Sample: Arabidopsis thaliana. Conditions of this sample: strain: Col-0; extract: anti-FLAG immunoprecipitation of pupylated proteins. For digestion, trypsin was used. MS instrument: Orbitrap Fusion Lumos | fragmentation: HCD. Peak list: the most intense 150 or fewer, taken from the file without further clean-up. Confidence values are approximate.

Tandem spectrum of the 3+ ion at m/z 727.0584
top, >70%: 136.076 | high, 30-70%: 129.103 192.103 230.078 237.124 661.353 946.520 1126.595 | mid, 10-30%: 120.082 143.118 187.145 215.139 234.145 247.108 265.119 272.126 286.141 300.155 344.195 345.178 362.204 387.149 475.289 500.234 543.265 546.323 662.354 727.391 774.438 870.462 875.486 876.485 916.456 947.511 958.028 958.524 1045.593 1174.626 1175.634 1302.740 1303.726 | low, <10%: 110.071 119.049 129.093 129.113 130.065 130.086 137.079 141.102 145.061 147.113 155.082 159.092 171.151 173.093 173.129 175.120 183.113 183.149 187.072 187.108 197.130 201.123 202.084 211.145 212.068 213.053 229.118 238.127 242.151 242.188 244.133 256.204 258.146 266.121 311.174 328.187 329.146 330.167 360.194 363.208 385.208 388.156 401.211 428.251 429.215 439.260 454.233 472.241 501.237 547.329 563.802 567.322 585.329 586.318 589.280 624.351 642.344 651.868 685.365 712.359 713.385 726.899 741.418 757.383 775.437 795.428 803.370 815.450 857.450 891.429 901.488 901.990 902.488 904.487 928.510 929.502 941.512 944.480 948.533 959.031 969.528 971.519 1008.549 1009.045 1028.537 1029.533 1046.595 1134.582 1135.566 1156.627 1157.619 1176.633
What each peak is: y1 +K at 147.113 | y2 +S at 234.145 | y3 +Q at 362.204 | y4 +L at 475.289 | y5 +A at 546.323 | y6 +D at 661.353 | y7 +L at 774.438 | y8 +T at 875.486 | y9 +A at 946.520 | y10 +V at 1045.593 | y11 +E at 1174.626 | y12 +K at 1302.740 | y12(2+) at 651.868 | y16(2+) at 901.488 | y17(2+) +L at 958.028 | y18(2+) +T at 1008.549 | b2 +YT at 265.119 | y1-18 at 129.103 | y1-17 at 130.086 | y3-18 at 344.195 | y3-17 at 345.178 | y3-17(2+) at 173.093 | y9-18 at 928.510 | y11-18 at 1156.627 | b2-18 at 247.108 | b3-18 at 360.194 | a2 at 237.124 | int(DA) at 187.072 | int(TL-28) at 187.145 | int(TL-18) at 197.130 | int(DL-28) at 201.123 | int(TL) at 215.139 | int(DL) at 229.118 | int(LQ) at 242.151 | int(LK) at 242.188 | int(KE) at 258.146 | int(D[+57.0215]V) at 272.126 | int(LD[+57.0215]) at 286.141 | int(EVA) at 300.155 | int(VDL) at 328.187 | int(TLD) at 330.167 | int(LD[+57.0215]V) at 385.208 | int(D[+57.0215]VD) at 387.149 | int(KEVA) at 428.251 | int(LD[+57.0215]VD) at 500.234 | immonium Y at 136.076 | immonium Y+i at 137.079 | a2+i at 238.127 | b2+i at 266.121 | y3+i at 363.208 | int(D[+57.0215]VD)+i at 388.156 | int(LD[+57.0215]VD)+i at 501.237 | y5+i at 547.329 | y6+i at 662.354 | y7+i at 775.437 | y8+i at 876.485 | y16(2+)+i at 901.990 | y16(2+)+2i at 902.488 | y17(2+)+i at 958.524 | y17(2+)+2i at 959.031 | y18(2+)+i at 1009.045 | y10+i at 1046.595 | y11+i at 1175.634 | y11+2i at 1176.633
Putative peptide: YTLD[+57.0215]VDLKEVATLDALQSK
Match probability: 0.60
Other contenders: YTLDVD[+57.0215]LKEVATLDALQSK (0.15)
Positional isomers that this scan does not fully resolve.
Observed mass: 2178.153 Da